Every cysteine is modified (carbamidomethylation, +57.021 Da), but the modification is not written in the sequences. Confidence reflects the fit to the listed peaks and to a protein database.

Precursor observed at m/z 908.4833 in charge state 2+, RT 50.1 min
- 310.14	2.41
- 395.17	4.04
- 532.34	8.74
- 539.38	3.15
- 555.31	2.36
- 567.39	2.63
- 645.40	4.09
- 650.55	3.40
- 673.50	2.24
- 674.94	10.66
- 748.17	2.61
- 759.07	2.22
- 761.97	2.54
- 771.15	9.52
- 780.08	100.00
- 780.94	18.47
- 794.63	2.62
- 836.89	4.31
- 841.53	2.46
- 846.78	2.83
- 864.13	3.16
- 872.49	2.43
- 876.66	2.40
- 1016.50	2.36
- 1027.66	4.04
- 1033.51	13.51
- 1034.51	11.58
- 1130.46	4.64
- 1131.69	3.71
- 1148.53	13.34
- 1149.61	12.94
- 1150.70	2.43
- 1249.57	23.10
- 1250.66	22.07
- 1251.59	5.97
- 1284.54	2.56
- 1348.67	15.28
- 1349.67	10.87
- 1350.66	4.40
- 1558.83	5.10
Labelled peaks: 395.17 y3 +FTK, 532.34 y4 +H, 645.40 y5 +I, 1033.51 y8 +PYQ, 1148.53 y9 +S[Formyl], 1249.57 y10 +T, 1348.67 y11 +V, 674.94 y11^2+, 1558.83 y13 +PI, 780.08 y13^2+, 836.89 y14^2+ +I, 567.39 b6, 1284.54 b12, 1016.50 y8-NH3, 1130.46 y9-H2O, 771.15 y13-H2O^2+, 539.38 a6, 1250.66 y10 M+1, 1349.67 y11 M+1
Potential peptides: {"SGIPIVTS[Formyl]PYQIHFTK": 0.90}
Mods: formylation on S8; Formula: C85H130N20O24; Calculated monoisotopic mass: 1814.9567 Da; Mass error: -2.6 ppm; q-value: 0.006; Taxon: Homo sapiens; Precursor neutral mass: 1814.952 Da

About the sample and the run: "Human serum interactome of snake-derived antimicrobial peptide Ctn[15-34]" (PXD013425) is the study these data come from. The sample is from Homo sapiens. Peptides were produced with trypsin as the protease. The measurements used LTQ Orbitrap Velos as the mass spectrometer and CID for fragmentation. Fragment m/z values are accurate only to about 0.5.